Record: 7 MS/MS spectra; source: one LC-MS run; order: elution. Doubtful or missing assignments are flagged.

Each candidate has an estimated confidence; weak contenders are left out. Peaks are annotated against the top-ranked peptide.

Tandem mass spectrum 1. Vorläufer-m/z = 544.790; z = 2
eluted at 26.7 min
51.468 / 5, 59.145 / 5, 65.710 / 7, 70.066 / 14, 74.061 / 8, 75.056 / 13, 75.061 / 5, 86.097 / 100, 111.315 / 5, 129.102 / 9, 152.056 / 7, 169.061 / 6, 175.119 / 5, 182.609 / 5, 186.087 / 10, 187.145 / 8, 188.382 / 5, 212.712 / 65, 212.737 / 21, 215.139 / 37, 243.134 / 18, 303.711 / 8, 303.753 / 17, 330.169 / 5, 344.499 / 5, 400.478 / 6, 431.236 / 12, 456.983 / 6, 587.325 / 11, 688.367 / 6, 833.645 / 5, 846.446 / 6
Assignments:
  175.119 y1 +R
  431.236 y5
  587.325 y7 +GV
  688.367 y8 +T
  846.446 y10 +SA
  243.134 b2 +IE
  330.169 b3 +S
  215.139 a2
  186.087 internal AGG
  74.061 imm. T
  86.097 imm. L/I
Shortlist: {"IESATGVAAGGR": "secure, 99%"}
Share of listed intensity explained: 49%
Cleavages seen: 6 of 11
Precursor neutral mass: 1087.565 Da

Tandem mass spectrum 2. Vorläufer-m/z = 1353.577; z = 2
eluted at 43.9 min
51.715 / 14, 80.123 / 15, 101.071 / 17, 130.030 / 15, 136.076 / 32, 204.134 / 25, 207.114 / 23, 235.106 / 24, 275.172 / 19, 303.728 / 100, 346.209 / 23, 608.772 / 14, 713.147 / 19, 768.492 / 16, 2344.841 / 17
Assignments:
  204.134 y2 +GK
  275.172 y3 +A
  346.209 y4 +A
  235.106 b2 +AY
  207.114 a2
  101.071 imm. Q
  136.076 imm. Y
Shortlist: {"AYQDAYNTAYNQATDGYNDGYAAGK isolated at M+1": "uncertain, 60%", "something else": "uncertain, 40%"}
Precursor neutral mass: 2705.139 Da (M+1 peak)

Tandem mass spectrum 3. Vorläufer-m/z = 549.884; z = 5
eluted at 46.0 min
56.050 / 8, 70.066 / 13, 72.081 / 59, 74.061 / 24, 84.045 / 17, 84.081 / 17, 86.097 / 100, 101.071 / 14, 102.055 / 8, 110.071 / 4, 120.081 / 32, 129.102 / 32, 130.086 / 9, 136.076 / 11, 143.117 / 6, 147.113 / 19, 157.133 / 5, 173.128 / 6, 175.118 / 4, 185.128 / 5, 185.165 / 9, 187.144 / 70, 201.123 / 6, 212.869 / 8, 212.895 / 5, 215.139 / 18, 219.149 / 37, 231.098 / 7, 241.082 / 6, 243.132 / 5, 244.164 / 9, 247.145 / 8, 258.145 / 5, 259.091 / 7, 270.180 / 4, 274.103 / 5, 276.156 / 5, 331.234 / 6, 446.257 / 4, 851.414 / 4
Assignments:
  147.113 y1 +K
  74.061 y1++
  331.234 y3 +AL
  446.257 y4 +D
  215.139 b2 +TL
  129.102 y1-H2O
  130.086 y1-NH3
  187.144 a2
  157.133 internal AL-CO
  173.128 internal LS-CO
  185.128 internal AL
  201.123 internal LS
  231.098 internal EE-CO
  241.082 internal EE-H2O
  243.132 internal LE
  259.091 internal EE
  70.066 imm. P
  72.081 imm. V
  84.045 imm. E-H2O
  84.081 imm. K-NH3
  86.097 imm. L/I
  101.071 imm. Q
  102.055 imm. E
Shortlist: {"TLEEVGDKLSDDDKKPTQDALDALK isolated at M+1": "uncertain, 60%", "something else": "uncertain, 40%"}
Precursor neutral mass: 2744.384 Da (M+1 peak)

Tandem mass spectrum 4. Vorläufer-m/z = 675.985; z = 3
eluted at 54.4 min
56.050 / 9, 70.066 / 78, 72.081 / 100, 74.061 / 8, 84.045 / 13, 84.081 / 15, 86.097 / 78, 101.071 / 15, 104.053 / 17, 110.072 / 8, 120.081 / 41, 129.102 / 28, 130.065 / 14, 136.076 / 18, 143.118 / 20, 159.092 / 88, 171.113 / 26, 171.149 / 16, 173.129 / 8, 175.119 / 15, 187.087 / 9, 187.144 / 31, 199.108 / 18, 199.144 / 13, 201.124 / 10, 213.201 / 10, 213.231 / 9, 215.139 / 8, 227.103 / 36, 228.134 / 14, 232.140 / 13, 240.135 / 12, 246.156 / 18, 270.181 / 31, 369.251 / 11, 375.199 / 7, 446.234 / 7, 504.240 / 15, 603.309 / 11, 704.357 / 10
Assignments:
  175.119 y1 +R
  246.156 y2 +A
  375.199 y3 +E
  504.240 y4 +E
  603.309 y5 +V
  704.357 y6 +T
  240.135 b2-H2O
  173.129 internal TV-CO
  199.108 internal PE-CO
  201.124 internal TV
  227.103 internal PE
  70.066 imm. P
  72.081 imm. V
  74.061 imm. T
  84.045 imm. E-H2O
  84.081 imm. K-NH3
  104.053 imm. M
  120.081 imm. F
  159.092 imm. W
Shortlist: {"EKTGVDFWPEMTVEEAR isolated at M+2": "probable, 85%", "something else": "outside chance, 15%"}
Share of listed intensity explained: 57%
Cleavages seen: 6 of 16
Precursor neutral mass: 2024.933 Da (M+2 peak)

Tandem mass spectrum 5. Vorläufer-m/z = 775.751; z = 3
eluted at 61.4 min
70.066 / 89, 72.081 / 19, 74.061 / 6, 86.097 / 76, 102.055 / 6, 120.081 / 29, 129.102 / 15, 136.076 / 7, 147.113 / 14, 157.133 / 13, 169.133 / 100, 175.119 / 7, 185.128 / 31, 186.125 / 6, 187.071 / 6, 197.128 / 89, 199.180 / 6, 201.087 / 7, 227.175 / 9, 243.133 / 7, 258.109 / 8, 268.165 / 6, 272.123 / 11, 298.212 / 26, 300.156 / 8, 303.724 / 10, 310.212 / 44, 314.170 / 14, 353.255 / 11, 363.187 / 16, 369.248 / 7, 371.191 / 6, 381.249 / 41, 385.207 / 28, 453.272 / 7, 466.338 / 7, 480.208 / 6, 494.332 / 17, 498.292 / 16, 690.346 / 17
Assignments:
  147.113 y1 +K
  74.061 y1++
  363.187 y3 +SE
  690.346 y6 +PMV
  197.128 b2 +PV
  310.212 b3 +L
  381.249 b4 +A
  494.332 b5 +L
  129.102 y1-H2O
  169.133 a2
  353.255 a4
  466.338 a5
  157.133 internal LA-CO
  185.128 internal LA
  186.125 internal GK
  187.071 internal AD
  199.180 internal LL-CO
  227.175 internal LL
  258.109 internal ADA
  298.212 internal LAL
  300.156 internal LAD
  369.248 internal ALLA
  371.191 internal LADA
  70.066 imm. P
  72.081 imm. V
  86.097 imm. L/I
  102.055 imm. E
Shortlist: {"PVLALLADAAGTEDIGKPMVSEK": "probable, 90%"}
Share of listed intensity explained: 82%
Cleavages seen: 7 of 22
Precursor neutral mass: 2324.231 Da

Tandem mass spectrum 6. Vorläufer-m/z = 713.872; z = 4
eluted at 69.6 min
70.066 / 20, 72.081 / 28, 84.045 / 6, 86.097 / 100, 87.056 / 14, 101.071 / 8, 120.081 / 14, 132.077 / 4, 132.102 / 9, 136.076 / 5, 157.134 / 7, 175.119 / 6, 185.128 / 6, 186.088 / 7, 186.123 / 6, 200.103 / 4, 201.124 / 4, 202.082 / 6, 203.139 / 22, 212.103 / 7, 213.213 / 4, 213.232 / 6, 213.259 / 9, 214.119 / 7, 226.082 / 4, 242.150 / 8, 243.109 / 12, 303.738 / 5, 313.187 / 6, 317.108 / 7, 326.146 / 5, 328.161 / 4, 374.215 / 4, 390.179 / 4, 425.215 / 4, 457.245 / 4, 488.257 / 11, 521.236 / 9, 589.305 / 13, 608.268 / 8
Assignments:
  175.119 y1 +R
  374.215 y3 +AQ
  488.257 y4 +N
  589.305 y5 +T
  457.245 y8++ +PNL
  186.088 b2 +AN
  157.134 internal LA-CO
  185.128 internal LA
  200.103 internal QA
  201.124 internal SL
  202.082 internal NS
  212.103 internal PN
  242.150 internal LQ
  243.109 internal NQ
  313.187 internal LQA
  317.108 internal SND
  70.066 imm. P
  72.081 imm. V
  84.045 imm. Q-NH3
  86.097 imm. L/I
  87.056 imm. N
  101.071 imm. Q
Shortlist: {"ANNSLAITANQVLQAISNDPNLTNAQR isolated at M+1": "uncertain, 55%", "something else": "uncertain, 45%"}
Precursor neutral mass: 2851.459 Da (M+1 peak)

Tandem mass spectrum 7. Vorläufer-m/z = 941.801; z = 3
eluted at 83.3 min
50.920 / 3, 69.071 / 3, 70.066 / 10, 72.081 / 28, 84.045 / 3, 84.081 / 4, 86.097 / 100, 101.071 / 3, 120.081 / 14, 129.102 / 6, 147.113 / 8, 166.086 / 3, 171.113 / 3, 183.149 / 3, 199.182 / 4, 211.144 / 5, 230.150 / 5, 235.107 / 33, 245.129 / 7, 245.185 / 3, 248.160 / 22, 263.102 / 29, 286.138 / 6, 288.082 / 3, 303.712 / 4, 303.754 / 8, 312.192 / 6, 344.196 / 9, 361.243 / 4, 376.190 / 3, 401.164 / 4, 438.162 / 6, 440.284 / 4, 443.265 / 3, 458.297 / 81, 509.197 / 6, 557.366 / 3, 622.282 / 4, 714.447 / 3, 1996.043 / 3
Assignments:
  147.113 y1 +K
  248.160 y2 +T
  361.243 y3 +L
  458.297 y4 +P
  557.366 y5 +V
  263.102 b2 +DF
  376.190 b3 +I
  129.102 y1-H2O
  230.150 y2-H2O
  440.284 y4-H2O
  235.107 a2
  171.113 internal IG
  183.149 internal PL-CO
  211.144 internal PL
  245.129 internal PF
  286.138 internal IGD
  288.082 internal GDD
  312.192 internal PLT
  344.196 internal PFV
  401.164 internal LGDD
  443.265 internal PFVV
  70.066 imm. P
  72.081 imm. V
  84.045 imm. E-H2O
  84.081 imm. K-NH3
  86.097 imm. L/I
  101.071 imm. Q
  120.081 imm. F
Shortlist: {"DFIGDEPFVVLLGDDLM[Oxidation]QDEVPLTK isolated at M+2": "probable, 90%"}
Share of listed intensity explained: 89%
Cleavages seen: 7 of 24
Precursor neutral mass: 2822.381 Da (M+2 peak)

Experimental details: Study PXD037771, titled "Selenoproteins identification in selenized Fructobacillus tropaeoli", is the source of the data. Source species: Fructobacillus tropaeoli. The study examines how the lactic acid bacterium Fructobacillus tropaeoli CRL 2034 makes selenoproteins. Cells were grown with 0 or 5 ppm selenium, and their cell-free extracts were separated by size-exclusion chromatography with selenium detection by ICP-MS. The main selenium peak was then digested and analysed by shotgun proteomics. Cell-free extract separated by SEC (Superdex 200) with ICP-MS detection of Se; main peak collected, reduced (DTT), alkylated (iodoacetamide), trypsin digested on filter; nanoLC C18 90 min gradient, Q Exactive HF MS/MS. The sample: strain: CRL 2034; material: cell-free extract; medium: MRSf; time: 24 h growth; extract: size-exclusion chromatography selenium peak fraction, trypsin digest. Protease: trypsin. Mass spectrometer: Q Exactive HF. Fragmentation method: HCD.